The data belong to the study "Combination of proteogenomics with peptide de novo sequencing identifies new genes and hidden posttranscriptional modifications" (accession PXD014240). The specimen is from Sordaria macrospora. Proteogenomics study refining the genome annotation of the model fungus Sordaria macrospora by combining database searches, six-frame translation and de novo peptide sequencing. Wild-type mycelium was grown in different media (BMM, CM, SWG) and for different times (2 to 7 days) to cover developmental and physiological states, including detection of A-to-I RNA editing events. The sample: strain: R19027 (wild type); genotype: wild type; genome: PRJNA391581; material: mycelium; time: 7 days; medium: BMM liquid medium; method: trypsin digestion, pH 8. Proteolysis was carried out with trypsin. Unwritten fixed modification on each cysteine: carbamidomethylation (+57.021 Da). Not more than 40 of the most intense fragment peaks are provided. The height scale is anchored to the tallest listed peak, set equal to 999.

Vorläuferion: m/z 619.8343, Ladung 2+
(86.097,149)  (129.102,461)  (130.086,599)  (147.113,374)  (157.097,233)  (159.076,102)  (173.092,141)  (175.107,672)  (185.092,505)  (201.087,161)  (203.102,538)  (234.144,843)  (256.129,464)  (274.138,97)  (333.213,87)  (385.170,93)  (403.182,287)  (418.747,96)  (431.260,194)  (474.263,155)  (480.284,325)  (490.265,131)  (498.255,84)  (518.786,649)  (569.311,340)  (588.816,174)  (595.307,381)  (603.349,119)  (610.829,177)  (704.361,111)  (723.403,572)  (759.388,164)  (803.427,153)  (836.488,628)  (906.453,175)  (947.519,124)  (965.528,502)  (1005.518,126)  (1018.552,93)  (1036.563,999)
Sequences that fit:
1) TTAELKDFVSK - 99%
Formula: C55H91N13O19
Explained intensity: 91%
Cleavages seen: 10 of 10
Protein match: Uncharacterized protein (SMACR_04617, A0A8S9A4F5)
Residues: 344-354
Organism: Sordaria macrospora
Precursor neutral mass: 1237.654 Da
Order not fixed by the main ion series: none
Peaks accounted for: 86.097 [imm L/I]; 129.102 [y1-H2O]; 130.086 [y1-NH3]; 147.113 [y1]; 173.092 [int(TA)]; 175.107 [a2]; 185.092 [b2-H2O]; 201.087 [int(AE)]; 203.102 [b2]; 234.144 [y2]; 256.129 [b3-H2O]; 274.138 [b3]; 333.213 [y3]; 385.170 [b4-H2O]; 403.182 [b4]; 418.747 [y7++]; 474.263 [y8-H2O++]; 480.284 [y4]; 490.265 [int(KDFV)]; 498.255 [b5-H2O]; 518.786 [y9++]; 569.311 [y10++]; 595.307 [y5]; 610.829 [precursor-H2O++]; 723.403 [y6]; 759.388 [b7]; 836.488 [y7]; 906.453 [b8]; 947.519 [y8-H2O]; 965.528 [y8]; 1005.518 [b9]; 1018.552 [y9-H2O]; 1036.563 [y9]